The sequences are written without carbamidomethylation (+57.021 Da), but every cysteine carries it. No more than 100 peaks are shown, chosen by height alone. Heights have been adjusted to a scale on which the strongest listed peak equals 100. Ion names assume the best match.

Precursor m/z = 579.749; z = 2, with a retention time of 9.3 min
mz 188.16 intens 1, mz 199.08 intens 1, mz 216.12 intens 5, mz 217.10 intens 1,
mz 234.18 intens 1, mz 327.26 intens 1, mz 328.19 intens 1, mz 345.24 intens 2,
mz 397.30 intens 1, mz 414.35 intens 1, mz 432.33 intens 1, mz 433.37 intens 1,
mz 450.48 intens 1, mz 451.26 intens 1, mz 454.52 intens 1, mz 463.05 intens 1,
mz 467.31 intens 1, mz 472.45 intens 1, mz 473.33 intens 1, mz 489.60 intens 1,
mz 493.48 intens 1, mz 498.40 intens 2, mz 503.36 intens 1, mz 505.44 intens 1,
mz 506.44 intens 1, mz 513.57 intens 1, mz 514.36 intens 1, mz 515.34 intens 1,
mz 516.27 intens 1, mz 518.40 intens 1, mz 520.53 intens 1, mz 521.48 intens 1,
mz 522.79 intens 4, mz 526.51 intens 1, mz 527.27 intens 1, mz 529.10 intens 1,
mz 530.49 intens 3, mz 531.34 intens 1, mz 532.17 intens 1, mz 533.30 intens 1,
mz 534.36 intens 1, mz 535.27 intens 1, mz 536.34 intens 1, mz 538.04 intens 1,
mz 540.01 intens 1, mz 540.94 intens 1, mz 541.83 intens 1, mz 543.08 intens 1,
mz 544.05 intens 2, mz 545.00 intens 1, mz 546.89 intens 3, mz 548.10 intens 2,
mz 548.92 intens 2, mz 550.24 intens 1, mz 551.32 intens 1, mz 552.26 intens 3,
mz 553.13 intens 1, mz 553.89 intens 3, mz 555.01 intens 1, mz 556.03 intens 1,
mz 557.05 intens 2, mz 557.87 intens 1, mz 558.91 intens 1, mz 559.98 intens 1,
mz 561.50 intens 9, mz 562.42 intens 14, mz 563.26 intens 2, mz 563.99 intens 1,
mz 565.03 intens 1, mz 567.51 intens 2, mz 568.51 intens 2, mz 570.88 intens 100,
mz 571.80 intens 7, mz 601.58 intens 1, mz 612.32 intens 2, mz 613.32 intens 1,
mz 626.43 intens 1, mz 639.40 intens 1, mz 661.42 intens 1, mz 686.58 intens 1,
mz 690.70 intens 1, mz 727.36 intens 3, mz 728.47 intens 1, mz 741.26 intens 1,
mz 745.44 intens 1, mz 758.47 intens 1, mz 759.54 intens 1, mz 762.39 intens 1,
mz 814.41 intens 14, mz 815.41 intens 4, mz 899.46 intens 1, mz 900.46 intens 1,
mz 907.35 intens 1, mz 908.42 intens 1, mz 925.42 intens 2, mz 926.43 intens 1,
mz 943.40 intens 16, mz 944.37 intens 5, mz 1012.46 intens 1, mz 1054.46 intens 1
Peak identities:
522.79 → y9^2
570.88 → prec-H2O^2
727.36 → y6
728.47 → y6 13C
814.41 → y7
815.41 → y7 13C
943.40 → y8
944.37 → y8 13C
Rank 1: NTESDNTYSK, 99%
PTMs: none
Molecular formula: C46H71N13O22
Explained intensity: 55%
Backbone bonds with an ion: 4 of 9
Protein match: Deleted in malignant brain tumors 1 protein (A0A8W8NNA0)
Position in protein: 1405-1414
Organism: Magallana gigas
Measured neutral mass: 1157.483 Da
Order not shown by the fragments: D5-K10

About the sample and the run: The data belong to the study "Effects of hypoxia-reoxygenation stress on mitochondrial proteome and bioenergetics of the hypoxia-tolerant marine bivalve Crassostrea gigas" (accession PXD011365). Species sampled: Magallana gigas. The peptides result from digestion with trypsin. Note that fragmentation was by CID. Fragment tolerance: 0.5 m/z.